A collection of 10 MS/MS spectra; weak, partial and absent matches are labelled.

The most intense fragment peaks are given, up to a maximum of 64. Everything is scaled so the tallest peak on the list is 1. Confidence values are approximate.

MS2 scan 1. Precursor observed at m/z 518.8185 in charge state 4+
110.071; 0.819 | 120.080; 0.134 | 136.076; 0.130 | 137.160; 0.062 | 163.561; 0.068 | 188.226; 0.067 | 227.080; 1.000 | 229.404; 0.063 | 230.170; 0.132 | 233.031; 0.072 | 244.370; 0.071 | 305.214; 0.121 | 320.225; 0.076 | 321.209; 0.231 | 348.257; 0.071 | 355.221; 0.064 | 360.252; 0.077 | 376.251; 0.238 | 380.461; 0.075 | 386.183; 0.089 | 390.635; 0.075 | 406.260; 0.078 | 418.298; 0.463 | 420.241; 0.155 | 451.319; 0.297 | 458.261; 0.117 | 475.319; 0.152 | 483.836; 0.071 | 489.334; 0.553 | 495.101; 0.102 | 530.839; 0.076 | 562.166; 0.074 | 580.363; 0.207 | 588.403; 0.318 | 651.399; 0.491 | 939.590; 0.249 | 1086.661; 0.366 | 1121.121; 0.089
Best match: [TMTpro]-ALVITHFVHVAEK[TMTpro]
P(correct): 99%
Elemental formula: C85[13C]14H160N20[15N]4O23
From protein: RAS guanyl-releasing protein 2 (Rasgrp2, P0C643)
Position in protein: 221-233
Order not fixed by the main ion series: I4-H6, V8-V10
Peaks accounted for:
ion	m/z
H immonium	110.071
F immonium	120.080
whole tag	305.214
a1	348.257
b1	376.251
internal THF	386.183
y1	451.319
b2	489.334
y2	580.363
b3	588.403
y3	651.399
b6	939.590
b7	1086.661

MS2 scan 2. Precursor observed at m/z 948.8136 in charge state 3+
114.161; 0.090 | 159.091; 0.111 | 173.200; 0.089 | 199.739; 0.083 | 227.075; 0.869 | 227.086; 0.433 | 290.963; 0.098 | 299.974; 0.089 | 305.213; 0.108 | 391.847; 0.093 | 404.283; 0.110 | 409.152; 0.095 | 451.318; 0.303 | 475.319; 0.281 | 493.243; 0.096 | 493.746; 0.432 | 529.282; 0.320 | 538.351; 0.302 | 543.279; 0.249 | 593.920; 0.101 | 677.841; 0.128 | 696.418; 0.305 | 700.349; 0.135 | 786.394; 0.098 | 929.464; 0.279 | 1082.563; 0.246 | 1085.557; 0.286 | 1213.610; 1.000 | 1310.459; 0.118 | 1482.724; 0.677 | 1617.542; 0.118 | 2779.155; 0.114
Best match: [TMTpro]-VAHSDDGVQWTVYEEQGTSK[TMTpro]
P(correct): 99%
Elemental formula: C112[13C]14H192N28[15N]4O42
From protein: Lactadherin (Mfge8, P70490)
Position in protein: 363-382
Order not fixed by the main ion series: H3-D6, T11-Y13, E14-Q16, G17-T18
Peaks accounted for:
ion	m/z
W immonium	159.091
whole tag	305.213
b1	404.283
y1	451.318
b2	475.319
b7 2+	493.746
y2	538.351
b8 2+	543.279
y4	696.418
b10 2+	700.349
b6	929.464
y7	1082.563
b8	1085.557
b9	1213.610
b11-H2O	1482.724

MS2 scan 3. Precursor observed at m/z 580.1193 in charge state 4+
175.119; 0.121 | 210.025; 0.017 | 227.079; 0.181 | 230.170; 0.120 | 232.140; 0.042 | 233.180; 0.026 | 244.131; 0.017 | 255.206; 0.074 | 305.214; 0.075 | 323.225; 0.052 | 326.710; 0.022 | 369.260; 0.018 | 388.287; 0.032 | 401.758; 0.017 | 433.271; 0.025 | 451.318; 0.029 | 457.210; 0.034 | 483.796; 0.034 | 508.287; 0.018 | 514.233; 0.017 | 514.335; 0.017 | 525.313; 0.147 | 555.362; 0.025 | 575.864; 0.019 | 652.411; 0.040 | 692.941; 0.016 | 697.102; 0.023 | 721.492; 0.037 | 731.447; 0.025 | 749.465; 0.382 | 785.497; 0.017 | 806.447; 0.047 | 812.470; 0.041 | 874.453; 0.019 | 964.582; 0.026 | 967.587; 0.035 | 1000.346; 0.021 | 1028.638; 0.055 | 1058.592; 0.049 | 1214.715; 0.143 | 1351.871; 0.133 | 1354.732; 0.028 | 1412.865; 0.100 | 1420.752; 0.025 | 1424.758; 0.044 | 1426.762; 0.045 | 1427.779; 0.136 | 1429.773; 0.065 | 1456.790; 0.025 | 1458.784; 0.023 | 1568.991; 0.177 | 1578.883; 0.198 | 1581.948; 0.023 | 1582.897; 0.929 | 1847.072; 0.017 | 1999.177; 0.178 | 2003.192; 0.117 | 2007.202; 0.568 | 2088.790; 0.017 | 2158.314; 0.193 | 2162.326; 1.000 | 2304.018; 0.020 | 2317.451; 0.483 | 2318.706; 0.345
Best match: [TMTpro]-K[TMTpro]GGDGLK[TMTpro]PPPIIGR
P(correct): 90%
Elemental formula: C87[13C]21H184N22[15N]6O26
From protein: Obg-like ATPase 1 (Ola1, A0JPJ7)
Position in protein: 5-18
Order not fixed by the main ion series: G2-D4, G5-K7, P10-I12
Peaks accounted for:
ion	m/z
y1	175.119
y2	232.140
whole tag	305.214
y6 2+	326.710
b1 2+	369.260
b4 2+	483.796
y5	555.362
parent-NH3 4+	575.864
y6	652.411
y7	749.465
y10	1351.871
b7	1568.991
parent	2317.451

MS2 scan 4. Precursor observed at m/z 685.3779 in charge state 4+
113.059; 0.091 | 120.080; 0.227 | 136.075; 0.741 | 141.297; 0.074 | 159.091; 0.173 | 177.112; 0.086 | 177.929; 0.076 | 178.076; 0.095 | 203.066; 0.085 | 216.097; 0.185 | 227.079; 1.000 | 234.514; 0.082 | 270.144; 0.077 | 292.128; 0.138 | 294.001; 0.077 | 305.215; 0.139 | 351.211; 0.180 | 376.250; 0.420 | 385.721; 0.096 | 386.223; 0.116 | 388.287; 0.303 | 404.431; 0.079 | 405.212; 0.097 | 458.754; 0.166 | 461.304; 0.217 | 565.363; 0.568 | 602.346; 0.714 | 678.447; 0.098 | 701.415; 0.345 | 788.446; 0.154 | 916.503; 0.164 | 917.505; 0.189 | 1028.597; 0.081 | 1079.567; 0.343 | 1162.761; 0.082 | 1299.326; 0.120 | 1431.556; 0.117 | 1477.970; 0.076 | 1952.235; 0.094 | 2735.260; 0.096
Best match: [TMTpro]-APEVSQYIYQVYDSILK[TMTpro]N
P(correct): 90%
Elemental formula: C114[13C]14H198N24[15N]4O37
From protein: AP-2 complex subunit beta (Ap2b1, P62944)
Position in protein: 920-937
Order not fixed by the main ion series: P2-E3, I8-I15, K17-N18
Peaks accounted for:
ion	m/z
Y immonium	136.075
internal DS	203.066
internal SQ	216.097
internal QY	292.128
whole tag	305.215
b1	376.250
internal QYI	405.212
y2	565.363
b3	602.346
y3	678.447
b4	701.415
b5	788.446
b6	916.503
b6 isotope	917.505
b7	1079.567

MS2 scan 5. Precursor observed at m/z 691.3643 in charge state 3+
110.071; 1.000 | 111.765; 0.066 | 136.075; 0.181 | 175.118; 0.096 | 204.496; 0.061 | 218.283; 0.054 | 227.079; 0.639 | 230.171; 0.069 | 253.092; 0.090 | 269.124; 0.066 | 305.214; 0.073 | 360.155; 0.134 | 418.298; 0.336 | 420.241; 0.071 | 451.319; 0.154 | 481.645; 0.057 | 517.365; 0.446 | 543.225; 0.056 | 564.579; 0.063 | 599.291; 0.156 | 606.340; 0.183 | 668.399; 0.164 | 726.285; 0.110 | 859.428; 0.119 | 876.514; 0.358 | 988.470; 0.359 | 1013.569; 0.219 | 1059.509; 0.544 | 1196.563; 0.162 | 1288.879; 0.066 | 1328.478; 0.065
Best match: [TMTpro]-LVPFDHAESTYGLYR
P(correct): 99%
Elemental formula: C90[13C]7H143N21[15N]2O27
Order not fixed by the main ion series: P3-D5, S9-Y14
Peaks accounted for:
ion	m/z
H immonium	110.071
Y immonium	136.075
y1	175.118
internal DH	253.092
whole tag	305.214
internal PFD	360.155
b1	418.298
b2	517.365
y7	859.428
b5	876.514
y8	988.470
b6	1013.569
y9	1059.509
y10	1196.563

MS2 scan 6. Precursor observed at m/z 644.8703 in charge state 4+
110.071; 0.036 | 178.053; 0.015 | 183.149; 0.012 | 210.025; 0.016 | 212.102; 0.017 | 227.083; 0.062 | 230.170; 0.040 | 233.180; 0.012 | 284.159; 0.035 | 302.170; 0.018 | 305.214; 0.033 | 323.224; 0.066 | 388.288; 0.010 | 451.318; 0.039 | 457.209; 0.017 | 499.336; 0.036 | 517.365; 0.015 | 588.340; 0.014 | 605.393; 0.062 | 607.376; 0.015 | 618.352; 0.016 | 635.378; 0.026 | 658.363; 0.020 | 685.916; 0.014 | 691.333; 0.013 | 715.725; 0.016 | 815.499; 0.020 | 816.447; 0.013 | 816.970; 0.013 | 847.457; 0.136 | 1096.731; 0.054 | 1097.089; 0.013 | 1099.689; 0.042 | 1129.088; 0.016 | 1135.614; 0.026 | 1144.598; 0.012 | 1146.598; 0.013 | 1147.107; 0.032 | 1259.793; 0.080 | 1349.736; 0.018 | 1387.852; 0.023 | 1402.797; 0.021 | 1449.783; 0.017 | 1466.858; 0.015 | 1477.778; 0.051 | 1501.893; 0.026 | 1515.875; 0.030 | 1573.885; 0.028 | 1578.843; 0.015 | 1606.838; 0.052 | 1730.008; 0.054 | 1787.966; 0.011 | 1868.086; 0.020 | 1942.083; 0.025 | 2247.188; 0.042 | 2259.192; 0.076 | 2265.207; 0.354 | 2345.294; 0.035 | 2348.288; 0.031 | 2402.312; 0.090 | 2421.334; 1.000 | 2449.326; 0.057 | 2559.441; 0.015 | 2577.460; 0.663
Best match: [TMTpro]-SSRPDTLLSSEQPLRPGK[TMTpro]
P(correct): 90%
Elemental formula: C99[13C]14H192N28[15N]4O35
Order not fixed by the main ion series: S1-R3, P4-D5, T6-L7, S9-E11, Q12-R15, P16-G17
Peaks accounted for:
ion	m/z
whole tag	305.214
y1	451.318
y3	605.393
b3-NH3	618.352
b3	635.378
b5	847.457
y7	1099.689
y10	1402.797
a11	1449.783
b11	1477.778
y11	1515.875
y13	1730.008
y15	1942.083

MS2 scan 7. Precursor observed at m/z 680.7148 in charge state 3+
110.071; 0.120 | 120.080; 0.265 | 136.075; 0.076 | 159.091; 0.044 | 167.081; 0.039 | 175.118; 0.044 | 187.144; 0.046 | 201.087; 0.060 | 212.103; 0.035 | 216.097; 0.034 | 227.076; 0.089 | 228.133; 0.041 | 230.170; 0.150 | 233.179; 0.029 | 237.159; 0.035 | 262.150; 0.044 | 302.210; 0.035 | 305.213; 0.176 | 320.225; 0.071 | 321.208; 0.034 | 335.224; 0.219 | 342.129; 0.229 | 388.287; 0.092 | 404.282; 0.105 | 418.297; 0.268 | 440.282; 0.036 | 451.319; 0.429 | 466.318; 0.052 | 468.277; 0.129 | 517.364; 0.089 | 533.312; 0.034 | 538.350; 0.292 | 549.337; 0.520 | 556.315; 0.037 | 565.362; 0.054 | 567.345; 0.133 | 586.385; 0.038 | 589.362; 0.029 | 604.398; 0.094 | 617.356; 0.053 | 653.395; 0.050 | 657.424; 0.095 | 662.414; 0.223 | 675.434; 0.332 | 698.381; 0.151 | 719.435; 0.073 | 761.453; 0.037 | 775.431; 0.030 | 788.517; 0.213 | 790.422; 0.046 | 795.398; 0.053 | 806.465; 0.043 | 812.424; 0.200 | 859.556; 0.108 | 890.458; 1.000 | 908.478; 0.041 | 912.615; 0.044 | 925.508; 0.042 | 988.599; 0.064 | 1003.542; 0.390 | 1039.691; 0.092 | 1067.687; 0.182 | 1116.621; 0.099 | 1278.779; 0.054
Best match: [TMTpro]-VISALAEMDSGPNK[TMTpro]
P(correct): 99%
Elemental formula: C76[13C]14H152N18[15N]4O28S
From protein: Kinesin-like protein KIF1A (Kif1a, F1M4A4)
Position in protein: 281-294
Order not fixed by the main ion series: M8-D9
Peaks accounted for:
ion	m/z
whole tag	305.213
b1	404.282
y1	451.319
b2	517.364
y2	565.362
b3-H2O	586.385
b3	604.398
b4-H2O	657.424
y3	662.414
b4	675.434
y4	719.435
b5	788.517
y5	806.465
b6	859.556
b7	988.599

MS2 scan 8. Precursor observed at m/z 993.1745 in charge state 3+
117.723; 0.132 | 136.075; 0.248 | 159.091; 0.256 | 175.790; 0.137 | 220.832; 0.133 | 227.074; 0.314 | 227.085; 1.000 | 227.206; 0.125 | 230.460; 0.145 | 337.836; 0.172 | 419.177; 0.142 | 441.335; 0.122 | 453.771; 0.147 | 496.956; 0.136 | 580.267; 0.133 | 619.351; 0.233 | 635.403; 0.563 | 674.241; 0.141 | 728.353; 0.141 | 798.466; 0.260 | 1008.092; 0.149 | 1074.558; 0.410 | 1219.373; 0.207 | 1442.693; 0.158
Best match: [TMTpro]-WQPDIEWAEQFSGAVMYPSK[TMTpro]
P(correct): 60%
Not ruled out: none of these (prob. 40%)
Peaks accounted for:
ion	m/z
Y immonium	136.075
W immonium	159.091
b2	619.351
y3	635.403
y4	798.466
b9-NH3	1442.693

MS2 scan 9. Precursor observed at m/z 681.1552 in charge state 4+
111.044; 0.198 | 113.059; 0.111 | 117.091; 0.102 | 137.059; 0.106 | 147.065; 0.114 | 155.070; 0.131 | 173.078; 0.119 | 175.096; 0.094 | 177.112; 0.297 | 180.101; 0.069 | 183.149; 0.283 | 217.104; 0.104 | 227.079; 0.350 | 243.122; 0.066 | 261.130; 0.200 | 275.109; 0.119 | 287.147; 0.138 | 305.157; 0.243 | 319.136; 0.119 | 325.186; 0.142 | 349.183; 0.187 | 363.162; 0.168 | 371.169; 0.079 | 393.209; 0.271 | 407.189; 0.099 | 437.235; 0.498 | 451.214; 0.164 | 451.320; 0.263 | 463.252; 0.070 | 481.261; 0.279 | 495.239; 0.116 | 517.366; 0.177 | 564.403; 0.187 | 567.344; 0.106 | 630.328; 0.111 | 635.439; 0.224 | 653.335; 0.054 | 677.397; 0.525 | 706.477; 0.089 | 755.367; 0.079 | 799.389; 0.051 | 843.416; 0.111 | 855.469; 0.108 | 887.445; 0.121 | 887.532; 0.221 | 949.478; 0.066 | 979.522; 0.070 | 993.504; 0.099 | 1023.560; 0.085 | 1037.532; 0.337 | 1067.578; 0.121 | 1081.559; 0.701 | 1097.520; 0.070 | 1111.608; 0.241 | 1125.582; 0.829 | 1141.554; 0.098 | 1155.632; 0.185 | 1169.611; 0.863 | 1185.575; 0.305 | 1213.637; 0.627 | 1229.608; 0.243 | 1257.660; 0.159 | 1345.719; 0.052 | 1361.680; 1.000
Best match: [TMTpro]-VLC[Carbamidomethyl]PIIQTADYPINLAAIK[TMTpro]
P(correct): 90%
Elemental formula: C113[13C]14H211N25[15N]4O33S
Order not fixed by the main ion series: V1-L2, P4-I5, I6-L15
Peaks accounted for:
ion	m/z
y1	451.320
b2	517.366
y2	564.403
y3	635.439
b3	677.397
y4	706.477
b5	887.532

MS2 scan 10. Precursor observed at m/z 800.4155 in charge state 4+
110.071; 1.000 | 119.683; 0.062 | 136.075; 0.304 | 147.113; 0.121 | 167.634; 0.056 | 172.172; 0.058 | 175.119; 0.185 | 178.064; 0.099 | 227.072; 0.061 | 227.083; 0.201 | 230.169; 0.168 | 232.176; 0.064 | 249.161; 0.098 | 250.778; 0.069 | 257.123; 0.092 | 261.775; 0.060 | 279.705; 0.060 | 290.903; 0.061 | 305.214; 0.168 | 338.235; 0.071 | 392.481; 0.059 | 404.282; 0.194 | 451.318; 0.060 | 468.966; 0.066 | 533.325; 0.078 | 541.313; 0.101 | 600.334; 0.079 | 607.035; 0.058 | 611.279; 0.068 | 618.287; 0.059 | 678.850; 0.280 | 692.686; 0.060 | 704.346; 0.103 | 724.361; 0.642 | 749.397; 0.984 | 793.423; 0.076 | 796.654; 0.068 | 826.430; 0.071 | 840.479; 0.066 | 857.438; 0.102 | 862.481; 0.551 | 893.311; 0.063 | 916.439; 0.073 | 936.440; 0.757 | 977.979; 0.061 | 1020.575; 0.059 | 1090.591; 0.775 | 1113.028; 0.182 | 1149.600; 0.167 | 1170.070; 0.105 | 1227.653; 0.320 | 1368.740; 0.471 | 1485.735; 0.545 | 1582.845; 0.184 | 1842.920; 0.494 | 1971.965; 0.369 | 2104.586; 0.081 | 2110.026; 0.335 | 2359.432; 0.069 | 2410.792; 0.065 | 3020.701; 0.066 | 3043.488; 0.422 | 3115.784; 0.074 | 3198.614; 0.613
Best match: [TMTpro]-VESELLDHEEMVDK[TMTpro]PDIGSYER
P(correct): 90%
Elemental formula: C126[13C]14H222N30[15N]4O48S
From protein: Dmx-like 2 (Dmxl2, F1M3W5)
Position in protein: 2102-2123
Order not fixed by the main ion series: S3-E4, L6-D7, V12-D13, P15-D16, G18-E21
Peaks accounted for:
ion	m/z
H immonium	110.071
Y immonium	136.075
y1	175.119
whole tag	305.214
b1	404.282
b2	533.325
y5	611.279
b9 2+	678.850
y6	724.361
b4	749.397
y12 2+	857.438
b5	862.481
y8	936.440
y14-NH3 2+	977.979
b7	1090.591
b8	1227.653
y9	1368.740
b10	1485.735
y11	1582.845
y13	1842.920
y14	1971.965
parent	3198.614

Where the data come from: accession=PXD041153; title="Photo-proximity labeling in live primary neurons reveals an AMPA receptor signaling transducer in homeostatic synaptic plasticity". Source organism: Rattus norvegicus. Protease used: trypsin. Data were collected on Orbitrap Exploris 480. Where isotope peaks gave a fragment's charge, it was converted to its singly charged m/z.